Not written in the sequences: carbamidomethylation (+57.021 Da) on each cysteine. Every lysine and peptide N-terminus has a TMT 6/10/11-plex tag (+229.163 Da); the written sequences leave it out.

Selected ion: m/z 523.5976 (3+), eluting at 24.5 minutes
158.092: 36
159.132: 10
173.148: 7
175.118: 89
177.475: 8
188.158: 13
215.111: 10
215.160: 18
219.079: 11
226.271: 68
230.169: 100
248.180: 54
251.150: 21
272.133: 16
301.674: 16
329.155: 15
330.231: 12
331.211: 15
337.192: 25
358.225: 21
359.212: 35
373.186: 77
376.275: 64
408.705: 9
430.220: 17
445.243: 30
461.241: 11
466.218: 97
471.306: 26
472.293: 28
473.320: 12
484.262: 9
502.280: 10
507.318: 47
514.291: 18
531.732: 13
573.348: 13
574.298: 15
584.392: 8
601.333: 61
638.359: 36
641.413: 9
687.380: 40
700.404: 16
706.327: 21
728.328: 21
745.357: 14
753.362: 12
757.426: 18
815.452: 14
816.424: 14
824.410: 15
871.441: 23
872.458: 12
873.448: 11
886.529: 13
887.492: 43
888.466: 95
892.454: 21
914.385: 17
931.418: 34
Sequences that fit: {"RDEDADMMK": "very strong"}
Modifications: only the fixed ones
Intensity explained: 33%
Bonds covered: 6 of 8
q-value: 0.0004
Organism: Homo sapiens
Observed mass: 1567.771 Da
Fragment ions:
y1 +K 376.275
y2 +M 507.318
y3 +M 638.359
y5 +AD 824.410
b2++ +RD 251.150
b4 +ED 745.357
b4++ 373.186
b5++ +A 408.705
b6 +D 931.418
b6++ 466.218
b7++ +M 531.732
b4-NH3 728.328
intact tag 230.169

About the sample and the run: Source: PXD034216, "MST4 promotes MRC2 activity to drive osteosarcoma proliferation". Derived from Homo sapiens. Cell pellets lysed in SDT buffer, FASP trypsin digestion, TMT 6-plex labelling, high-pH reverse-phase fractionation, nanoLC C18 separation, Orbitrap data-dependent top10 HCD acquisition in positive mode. Digestion: trypsin. Instrument: Orbitrap Fusion; fragmentation: HCD.